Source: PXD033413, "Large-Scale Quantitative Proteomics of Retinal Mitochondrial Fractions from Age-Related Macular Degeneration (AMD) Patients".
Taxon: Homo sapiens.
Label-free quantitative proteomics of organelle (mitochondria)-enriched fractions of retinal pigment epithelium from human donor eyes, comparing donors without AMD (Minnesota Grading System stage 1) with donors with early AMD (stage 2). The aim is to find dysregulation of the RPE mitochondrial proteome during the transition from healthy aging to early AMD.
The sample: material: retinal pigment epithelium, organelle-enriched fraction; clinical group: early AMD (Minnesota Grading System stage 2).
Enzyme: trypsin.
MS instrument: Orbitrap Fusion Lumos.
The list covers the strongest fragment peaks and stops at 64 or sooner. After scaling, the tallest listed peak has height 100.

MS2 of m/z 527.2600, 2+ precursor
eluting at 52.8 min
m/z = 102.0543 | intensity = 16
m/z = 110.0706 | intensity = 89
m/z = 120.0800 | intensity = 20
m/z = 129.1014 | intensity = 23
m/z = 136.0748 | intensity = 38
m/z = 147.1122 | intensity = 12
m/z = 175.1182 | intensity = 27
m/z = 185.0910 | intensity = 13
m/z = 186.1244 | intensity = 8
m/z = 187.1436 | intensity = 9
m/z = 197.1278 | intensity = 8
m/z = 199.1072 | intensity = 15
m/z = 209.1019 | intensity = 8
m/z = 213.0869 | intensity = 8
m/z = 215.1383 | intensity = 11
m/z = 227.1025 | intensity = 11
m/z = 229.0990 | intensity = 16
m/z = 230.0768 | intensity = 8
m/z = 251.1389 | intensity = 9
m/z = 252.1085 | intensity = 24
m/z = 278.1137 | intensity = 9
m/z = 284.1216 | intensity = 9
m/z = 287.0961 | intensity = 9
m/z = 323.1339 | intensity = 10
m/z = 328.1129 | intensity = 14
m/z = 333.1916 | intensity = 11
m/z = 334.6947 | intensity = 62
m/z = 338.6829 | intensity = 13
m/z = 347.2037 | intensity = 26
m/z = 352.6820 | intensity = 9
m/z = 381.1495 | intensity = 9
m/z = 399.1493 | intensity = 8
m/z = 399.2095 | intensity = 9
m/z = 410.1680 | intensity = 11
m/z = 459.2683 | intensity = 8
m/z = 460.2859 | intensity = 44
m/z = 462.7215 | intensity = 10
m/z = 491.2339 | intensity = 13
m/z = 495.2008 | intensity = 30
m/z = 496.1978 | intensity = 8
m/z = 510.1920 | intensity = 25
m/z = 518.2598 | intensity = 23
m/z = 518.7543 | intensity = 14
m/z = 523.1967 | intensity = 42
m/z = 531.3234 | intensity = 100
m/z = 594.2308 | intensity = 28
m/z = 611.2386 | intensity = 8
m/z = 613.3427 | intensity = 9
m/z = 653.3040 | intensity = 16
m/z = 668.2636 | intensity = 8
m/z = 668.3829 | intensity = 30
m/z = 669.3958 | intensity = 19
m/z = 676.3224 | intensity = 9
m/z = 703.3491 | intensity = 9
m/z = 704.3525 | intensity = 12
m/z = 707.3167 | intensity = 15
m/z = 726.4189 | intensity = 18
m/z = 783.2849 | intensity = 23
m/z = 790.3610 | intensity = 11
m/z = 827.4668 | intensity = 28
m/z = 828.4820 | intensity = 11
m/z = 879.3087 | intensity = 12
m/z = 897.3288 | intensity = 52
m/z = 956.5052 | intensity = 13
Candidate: C(+39.99)LEHALTAR - 70%
Neutral mass: 1052.505 Da
Marked peaks:
immonium E 102.0543
immonium H 110.0706
y1 175.1182
internal LT-CO 187.1436
internal LT-H2O 197.1278
internal HA 209.1019
internal LT 215.1383
a2 229.0990
y6++ 334.6947
y3 347.2037
y4 460.2859
a4 495.2008
precursor-H2O++ 518.2598
b4 523.1967
y5 531.3234
b5 594.2308
y6 668.3829
b6 707.3167
b7-H2O 790.3610